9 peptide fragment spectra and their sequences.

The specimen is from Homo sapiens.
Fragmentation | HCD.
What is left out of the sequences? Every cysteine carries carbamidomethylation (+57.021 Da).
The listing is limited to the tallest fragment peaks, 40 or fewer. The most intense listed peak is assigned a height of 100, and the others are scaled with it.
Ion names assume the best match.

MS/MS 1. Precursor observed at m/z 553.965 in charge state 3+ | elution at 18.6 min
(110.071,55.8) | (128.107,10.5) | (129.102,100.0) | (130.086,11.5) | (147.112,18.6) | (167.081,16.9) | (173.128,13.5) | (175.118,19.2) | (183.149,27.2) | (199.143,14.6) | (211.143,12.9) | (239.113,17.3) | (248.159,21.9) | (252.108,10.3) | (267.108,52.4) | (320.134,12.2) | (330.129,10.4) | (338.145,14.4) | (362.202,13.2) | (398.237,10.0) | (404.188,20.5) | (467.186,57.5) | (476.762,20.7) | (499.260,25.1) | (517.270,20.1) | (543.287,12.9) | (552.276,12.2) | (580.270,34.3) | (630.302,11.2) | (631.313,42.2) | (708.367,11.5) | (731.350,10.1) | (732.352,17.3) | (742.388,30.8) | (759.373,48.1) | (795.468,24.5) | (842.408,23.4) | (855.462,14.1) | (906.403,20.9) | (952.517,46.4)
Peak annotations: 110.071 (immonium H), 129.102 (y1-H2O), 130.086 (y1-NH3), 147.112 (y1), 183.149 (internal PL-CO), 211.143 (internal PL), 239.113 (a2), 248.159 (y2), 267.108 (b2), 320.134 (b3-H2O), 330.129 (internal EAE), 338.145 (b3), 467.186 (b4), 476.762 (y9(2+)), 543.287 (y5), 552.276 (a5), 580.270 (b5), 708.367 (b6), 742.388 (y7), 855.462 (y8), 952.517 (y9)
Plausible peptides:
1) HEAEIKPLAQSHATK (prob. 0.99)

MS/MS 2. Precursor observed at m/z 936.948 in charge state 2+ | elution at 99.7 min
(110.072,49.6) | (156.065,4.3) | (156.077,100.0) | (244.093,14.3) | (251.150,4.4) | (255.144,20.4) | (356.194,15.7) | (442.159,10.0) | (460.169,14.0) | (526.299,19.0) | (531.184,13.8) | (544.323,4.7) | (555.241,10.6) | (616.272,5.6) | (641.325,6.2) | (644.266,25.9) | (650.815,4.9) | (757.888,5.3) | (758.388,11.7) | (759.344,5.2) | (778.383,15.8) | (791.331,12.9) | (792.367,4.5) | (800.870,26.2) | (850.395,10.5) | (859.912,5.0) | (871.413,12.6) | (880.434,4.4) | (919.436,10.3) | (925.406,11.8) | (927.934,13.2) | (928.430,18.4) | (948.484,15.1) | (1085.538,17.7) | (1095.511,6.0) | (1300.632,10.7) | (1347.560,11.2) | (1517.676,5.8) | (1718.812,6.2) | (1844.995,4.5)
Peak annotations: 110.072 (immonium H), 156.077 (y1), 244.093 (b2), 251.150 (internal IH), 255.144 (y2), 356.194 (y3), 442.159 (b4-H2O), 460.169 (b4), 526.299 (y5), 555.241 (b5-H2O), 641.325 (y6), 650.815 (y12(2+)), 757.888 (y14(2+)), 759.344 (b14(2+)), 778.383 (y7), 800.870 (b15-H2O(2+)), 850.395 (b16-H2O(2+)), 925.406 (b8), 927.934 (parent-H2O(2+)), 928.430 (parent-NH3(2+)), 948.484 (y9), 1085.538 (y10), 1095.511 (b10), 1300.632 (y12), 1517.676 (b14)
Plausible peptides:
1) DQDTLSQHGIHDGLTVH (prob. 0.99)

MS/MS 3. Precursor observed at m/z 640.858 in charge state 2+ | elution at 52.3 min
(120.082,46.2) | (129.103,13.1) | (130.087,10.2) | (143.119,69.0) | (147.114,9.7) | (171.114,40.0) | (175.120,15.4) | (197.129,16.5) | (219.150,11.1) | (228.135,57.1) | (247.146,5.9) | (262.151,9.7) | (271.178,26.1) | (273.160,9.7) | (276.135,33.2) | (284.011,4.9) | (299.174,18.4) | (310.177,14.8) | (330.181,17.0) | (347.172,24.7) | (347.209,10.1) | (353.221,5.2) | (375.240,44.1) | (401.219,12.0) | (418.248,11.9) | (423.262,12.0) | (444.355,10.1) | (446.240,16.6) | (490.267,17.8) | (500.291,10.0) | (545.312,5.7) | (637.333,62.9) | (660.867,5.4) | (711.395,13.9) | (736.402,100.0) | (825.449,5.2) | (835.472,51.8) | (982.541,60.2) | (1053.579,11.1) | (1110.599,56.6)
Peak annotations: 120.082 (immonium F), 143.119 (a2), 171.114 (b2), 175.120 (y1), 219.150 (internal FV-CO), 228.135 (b3), 247.146 (internal FV), 262.151 (y2), 271.178 (a4), 276.135 (internal GAF), 299.174 (b4), 375.240 (y3), 418.248 (a5), 446.240 (b5), 490.267 (y4), 545.312 (b6), 637.333 (y5), 736.402 (y6), 835.472 (y7), 982.541 (y8), 1053.579 (y9), 1110.599 (y10)
Plausible peptides:
1) AVGAFVVFDISR (prob. 0.99)

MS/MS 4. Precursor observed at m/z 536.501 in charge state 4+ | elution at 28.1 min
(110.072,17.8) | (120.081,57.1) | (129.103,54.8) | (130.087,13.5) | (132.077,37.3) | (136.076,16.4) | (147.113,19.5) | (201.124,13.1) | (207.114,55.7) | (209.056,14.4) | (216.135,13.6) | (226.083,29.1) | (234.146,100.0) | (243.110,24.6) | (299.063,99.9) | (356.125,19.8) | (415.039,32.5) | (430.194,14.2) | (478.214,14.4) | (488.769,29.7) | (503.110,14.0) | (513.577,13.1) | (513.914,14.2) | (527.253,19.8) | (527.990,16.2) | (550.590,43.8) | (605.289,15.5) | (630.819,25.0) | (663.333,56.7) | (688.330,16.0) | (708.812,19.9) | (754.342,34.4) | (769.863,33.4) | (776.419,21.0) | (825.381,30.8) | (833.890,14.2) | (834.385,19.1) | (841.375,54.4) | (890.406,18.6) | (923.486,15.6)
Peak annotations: 110.072 (immonium H), 120.081 (immonium F), 129.103 (y1-H2O), 130.087 (y1-NH3), 136.076 (immonium Y), 147.113 (y1), 216.135 (y2-H2O), 226.083 (b2-NH3), 234.146 (y2), 243.110 (b2), 430.194 (internal GKED), 478.214 (y4), 513.577 (y13(3+)), 513.914 (y13(3+) iso1), 605.289 (y15(3+)), 630.819 (y11(2+)), 663.333 (y6), 688.330 (y12(2+)), 769.863 (y13(2+)), 776.419 (y7), 825.381 (y14-NH3(2+)), 833.890 (y14(2+)), 834.385 (y14(2+) iso1), 923.486 (y8)
Plausible peptides:
1) NQSFQYDHEAFLGKEDSK (prob. 0.99)

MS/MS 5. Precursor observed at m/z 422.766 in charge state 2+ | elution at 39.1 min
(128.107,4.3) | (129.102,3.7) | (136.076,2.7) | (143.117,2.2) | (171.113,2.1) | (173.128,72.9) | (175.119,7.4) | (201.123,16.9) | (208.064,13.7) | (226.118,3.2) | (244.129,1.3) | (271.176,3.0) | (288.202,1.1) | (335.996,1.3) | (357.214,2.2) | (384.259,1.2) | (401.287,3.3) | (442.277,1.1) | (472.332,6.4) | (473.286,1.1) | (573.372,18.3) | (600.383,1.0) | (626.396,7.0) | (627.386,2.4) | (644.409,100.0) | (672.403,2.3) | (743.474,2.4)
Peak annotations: 143.117 (internal VA-CO), 171.113 (internal VA), 173.128 (a2), 175.119 (y1), 201.123 (b2), 226.118 (internal ATA-H2O), 244.129 (internal ATA), 271.176 (y2-NH3), 288.202 (y2), 357.214 (internal ATAL), 384.259 (y3-NH3), 401.287 (y3), 573.372 (y5), 626.396 (y6-H2O), 627.386 (y6-NH3), 644.409 (y6), 743.474 (y7)
Plausible peptides:
1) TVATALLR (prob. 0.99)

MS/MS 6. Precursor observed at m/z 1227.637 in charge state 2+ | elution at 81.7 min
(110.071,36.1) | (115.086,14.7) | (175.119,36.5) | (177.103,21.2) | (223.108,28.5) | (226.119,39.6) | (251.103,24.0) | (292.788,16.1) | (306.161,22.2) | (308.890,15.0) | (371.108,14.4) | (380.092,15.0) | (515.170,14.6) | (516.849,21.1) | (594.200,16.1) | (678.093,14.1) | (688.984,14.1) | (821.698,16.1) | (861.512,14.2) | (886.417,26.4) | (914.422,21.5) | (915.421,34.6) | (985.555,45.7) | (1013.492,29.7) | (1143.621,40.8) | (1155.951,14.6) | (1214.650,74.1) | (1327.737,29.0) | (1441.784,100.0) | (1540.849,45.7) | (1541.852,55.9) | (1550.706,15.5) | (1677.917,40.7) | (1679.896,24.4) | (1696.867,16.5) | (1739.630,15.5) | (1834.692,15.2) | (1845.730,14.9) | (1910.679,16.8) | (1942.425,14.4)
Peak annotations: 110.071 (immonium H), 175.119 (y1), 223.108 (a2), 226.119 (internal PQ), 251.103 (b2), 306.161 (y2), 914.422 (b8), 985.555 (y8), 1013.492 (b9), 1143.621 (y10), 1214.650 (y11), 1327.737 (y12), 1441.784 (y13), 1540.849 (y14), 1541.852 (y14 iso1), 1677.917 (y15)
Plausible peptides:
1) SYLGPQMHVNLASAPLLEQVMR (prob. 0.90)

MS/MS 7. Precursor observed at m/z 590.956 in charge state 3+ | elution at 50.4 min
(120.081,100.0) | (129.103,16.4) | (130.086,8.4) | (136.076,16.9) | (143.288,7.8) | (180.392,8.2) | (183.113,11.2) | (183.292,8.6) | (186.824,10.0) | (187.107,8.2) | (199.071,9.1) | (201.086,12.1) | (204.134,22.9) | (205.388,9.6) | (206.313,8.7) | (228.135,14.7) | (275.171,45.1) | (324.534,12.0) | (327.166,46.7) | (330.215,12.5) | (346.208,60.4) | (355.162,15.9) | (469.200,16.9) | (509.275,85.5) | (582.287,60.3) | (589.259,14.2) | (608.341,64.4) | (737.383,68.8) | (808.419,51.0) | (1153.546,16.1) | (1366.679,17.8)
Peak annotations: 120.081 (immonium F), 129.103 (y1-H2O), 130.086 (y1-NH3), 136.076 (immonium Y), 187.107 (y2-NH3), 199.071 (b2-H2O), 201.086 (internal AE), 204.134 (y2), 228.135 (internal NL), 275.171 (y3), 346.208 (y4), 355.162 (b4-H2O), 469.200 (b5-H2O), 509.275 (y5), 582.287 (b6-H2O), 608.341 (y6), 737.383 (y7), 808.419 (y8), 1153.546 (y11-H2O)
Plausible peptides:
1) ESGVNLFDTAEVYAAGK (prob. 0.90)

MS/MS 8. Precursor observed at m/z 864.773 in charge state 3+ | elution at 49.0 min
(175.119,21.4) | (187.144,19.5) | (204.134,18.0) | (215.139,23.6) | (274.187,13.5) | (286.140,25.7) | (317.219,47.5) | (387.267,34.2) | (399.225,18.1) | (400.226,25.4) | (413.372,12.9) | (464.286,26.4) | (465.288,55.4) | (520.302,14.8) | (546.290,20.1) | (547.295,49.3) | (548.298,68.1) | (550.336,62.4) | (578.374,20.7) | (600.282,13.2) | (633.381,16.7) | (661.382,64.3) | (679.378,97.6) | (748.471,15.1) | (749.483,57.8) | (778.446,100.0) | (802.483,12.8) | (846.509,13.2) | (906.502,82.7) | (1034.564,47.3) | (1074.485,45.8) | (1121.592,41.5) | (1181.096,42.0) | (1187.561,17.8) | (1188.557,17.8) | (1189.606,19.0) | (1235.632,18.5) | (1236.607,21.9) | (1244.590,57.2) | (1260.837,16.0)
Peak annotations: 175.119 (y1), 187.144 (a2), 215.139 (b2), 274.187 (y2), 387.267 (y3), 550.336 (y4), 679.378 (y5), 778.446 (y6), 906.502 (y7), 1034.564 (y8), 1074.485 (b10), 1121.592 (y9), 1187.561 (b11), 1188.557 (b11 iso1), 1235.632 (y10), 1244.590 (b12)
Plausible peptides:
1) ITEQSGTHGYLGLNSQQVEYLVR (prob. 0.99)

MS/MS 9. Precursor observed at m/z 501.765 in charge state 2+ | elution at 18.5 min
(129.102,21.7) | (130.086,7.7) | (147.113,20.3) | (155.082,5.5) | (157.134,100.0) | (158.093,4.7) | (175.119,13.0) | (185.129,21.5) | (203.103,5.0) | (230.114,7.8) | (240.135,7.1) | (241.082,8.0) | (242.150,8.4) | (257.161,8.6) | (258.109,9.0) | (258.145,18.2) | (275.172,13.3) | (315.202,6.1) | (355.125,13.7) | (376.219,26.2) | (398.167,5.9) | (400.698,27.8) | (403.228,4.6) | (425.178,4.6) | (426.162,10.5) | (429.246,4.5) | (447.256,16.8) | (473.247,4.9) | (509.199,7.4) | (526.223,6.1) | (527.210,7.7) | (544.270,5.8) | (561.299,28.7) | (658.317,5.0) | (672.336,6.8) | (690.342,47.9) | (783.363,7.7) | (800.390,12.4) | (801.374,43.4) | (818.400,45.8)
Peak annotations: 129.102 (y1-H2O), 130.086 (y1-NH3), 147.113 (y1), 157.134 (a2), 185.129 (b2), 230.114 (internal TQ), 242.150 (internal LQ), 257.161 (y2-H2O), 258.109 (internal QE), 258.145 (y2-NH3), 275.172 (y2), 376.219 (y3), 400.698 (y7-H2O(2+)), 429.246 (y4-H2O), 447.256 (y4), 544.270 (y5-NH3), 561.299 (y5), 672.336 (y6-H2O), 690.342 (y6), 800.390 (y7-H2O), 801.374 (y7-NH3), 818.400 (y7)
Plausible peptides:
1) ALQENATQK (prob. 0.99)